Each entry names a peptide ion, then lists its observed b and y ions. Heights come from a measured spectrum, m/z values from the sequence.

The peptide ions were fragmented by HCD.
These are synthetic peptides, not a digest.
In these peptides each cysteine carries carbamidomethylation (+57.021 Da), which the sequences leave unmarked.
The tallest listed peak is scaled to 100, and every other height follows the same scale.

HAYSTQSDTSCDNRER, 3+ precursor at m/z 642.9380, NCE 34
(175.1190; 16) <y1>
(209.1033; 71) <b2>
(287.6564; 35) <y4++>
(372.1666; 7) <b3>
(468.7012; 5) <y7++>
(519.2251; 42) <y8++>
(574.3056; 14) <y4>
(734.8077; 8) <y12++>
(778.3237; 34) <y13++>
(859.8553; 100) <y14++>
(890.3639; 6) <b8>
(895.3739; 63) <y15++>

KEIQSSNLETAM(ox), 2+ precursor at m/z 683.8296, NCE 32
(166.0532; 100) <y1>
(237.0903; 39) <y2>
(258.1448; 3) <b2>
(338.1380; 11) <y3>
(371.2289; 7) <b3>
(499.2875; 7) <b4>
(673.3515; 4) <b6>
(787.3945; 15) <b7>
(900.4785; 12) <b8>
(1029.5211; 14) <b9>
(1130.5688; 4) <b10>
(1201.6060; 6) <b11>

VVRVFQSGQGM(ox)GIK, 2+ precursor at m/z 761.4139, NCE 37
(147.1128; 100) <y1>
(199.1441; 21) <b2>
(260.1969; 19) <y2>
(317.2183; 58) <y3>
(355.2452; 40) <b3>
(454.3136; 13) <b4>
(501.2800; 11) <b9++>
(521.2752; 20) <y5>
(529.7907; 34) <b10++>
(601.3820; 21) <b5>
(816.4727; 23) <b7>
(873.4941; 33) <b8>
(1001.5527; 42) <b9>
(1058.5741; 43) <b10>
(1262.6310; 17) <b12>

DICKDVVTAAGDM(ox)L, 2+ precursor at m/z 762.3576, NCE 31
(132.1019; 3) <y1>
(229.1183; 12) <b2>
(279.1373; 100) <y2>
(389.1489; 24) <b3>
(394.1642; 22) <y3>
(451.1857; 32) <y4>
(466.2313; 5) <b8++>
(501.7499; 9) <b9++>
(517.2439; 10) <b4>
(522.2228; 63) <y5>
(537.2684; 9) <b10++>
(565.7792; 2) <b11++>
(593.2599; 30) <y6>
(623.2926; 3) <b12++>
(632.2708; 47) <b5>
(648.3021; 3) <y12++>
(694.3076; 32) <y7>
(731.3392; 60) <b6>
(793.3760; 8) <y8>
(830.4077; 54) <b7>
(931.4553; 21) <b8>
(1002.4924; 21) <b9>
(1073.5295; 20) <b10>
(1130.5510; 6) <b11>
(1135.5664; 3) <y11>
(1245.5780; 17) <b12>
(1295.5970; 3) <y12>

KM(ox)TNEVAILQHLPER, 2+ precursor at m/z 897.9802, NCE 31
(175.1190; 33) <y1>
(276.1376; 11) <b2>
(401.2143; 100) <y3>
(514.2984; 26) <y4>
(620.2708; 9) <b5>
(651.3573; 36) <y5>
(719.3392; 16) <b6>
(760.4150; 11) <y13++>
(779.4158; 33) <y6>
(790.3763; 8) <b7>
(833.9327; 21) <y14++>
(892.4999; 70) <y7>
(903.4604; 14) <b8>
(1005.5840; 49) <y8>
(1016.5445; 9) <b9>
(1076.6211; 86) <y9>
(1175.6896; 43) <y10>
(1304.7321; 19) <y11>
(1394.7461; 17) <b12>
(1519.8228; 25) <y13>

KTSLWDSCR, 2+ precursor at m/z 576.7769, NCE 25
(159.0946; 2) <Imm-W>
(175.1190; 6) <y1>
(230.1499; 21) <b2>
(317.1819; 4) <b3>
(335.1496; 1) <y2>
(418.6896; 2) <y6++>
(422.1816; 44) <y3>
(430.2660; 11) <b4>
(512.7295; 3) <y8++>
(537.2086; 29) <y4>
(616.3453; 8) <b5>
(723.2879; 56) <y5>
(731.3723; 23) <b6>
(818.4043; 1) <b7>
(836.3719; 17) <y6>
(923.4040; 91) <y7>
(978.4349; 2) <b8>
(1024.4517; 100) <y8>